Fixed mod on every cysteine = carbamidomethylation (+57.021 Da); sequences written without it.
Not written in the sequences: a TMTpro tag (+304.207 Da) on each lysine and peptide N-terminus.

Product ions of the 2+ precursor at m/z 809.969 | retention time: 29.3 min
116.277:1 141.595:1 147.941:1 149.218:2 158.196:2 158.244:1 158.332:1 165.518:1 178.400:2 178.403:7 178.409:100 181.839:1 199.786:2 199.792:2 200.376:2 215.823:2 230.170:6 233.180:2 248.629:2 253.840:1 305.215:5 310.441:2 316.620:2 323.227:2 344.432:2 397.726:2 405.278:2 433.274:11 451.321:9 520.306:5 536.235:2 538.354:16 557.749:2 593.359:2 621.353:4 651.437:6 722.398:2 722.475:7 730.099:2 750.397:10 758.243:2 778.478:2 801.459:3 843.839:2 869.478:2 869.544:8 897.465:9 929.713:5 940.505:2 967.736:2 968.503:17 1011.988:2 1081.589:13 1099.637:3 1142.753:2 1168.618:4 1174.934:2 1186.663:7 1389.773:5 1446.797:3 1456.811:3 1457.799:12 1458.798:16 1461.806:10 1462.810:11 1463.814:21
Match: QSTEFAISK (99%)
Modifications: only the fixed ones; Backbone bonds with an ion: 8 of 8; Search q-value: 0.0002; Protein: Myotubularin-related protein 10 (MTMR10, Q9NXD2); Location: 514-522; Organism: Homo sapiens; Precursor neutral mass: 1617.923 Da
Ion assignments: b6 (968.503) | y2 (538.354) | b7 (1081.589) | b1 (433.274) | b4 (750.397) | b5 (897.465) | y1 (451.321) | y5 (869.544) | y8 (1186.663) | y4 (722.475) | y3 (651.437) | b2 (520.306) | cleaved tag (305.215) | b3 (621.353) | b8 (1168.618) | prec-NH3(2+) (801.459) | y7 (1099.637) | a6 (940.505) | a1 (405.278) | a3 (593.359) | a4 (722.398)

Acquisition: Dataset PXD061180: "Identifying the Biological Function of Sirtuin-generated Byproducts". The sample comes from Homo sapiens. Conditions of this sample: strain: HCT116; material: cell lysate; extract: soluble fraction after 48-58 °C heat gradient; multiplexed treatments: water control, O-acetyl-ADP-ribose, ADP-ribose, nicotinamide, NAD, AMP (1 mM each). Digestion protease: trypsin. Precursors were fragmented using HCD; instrument: Orbitrap Fusion Lumos.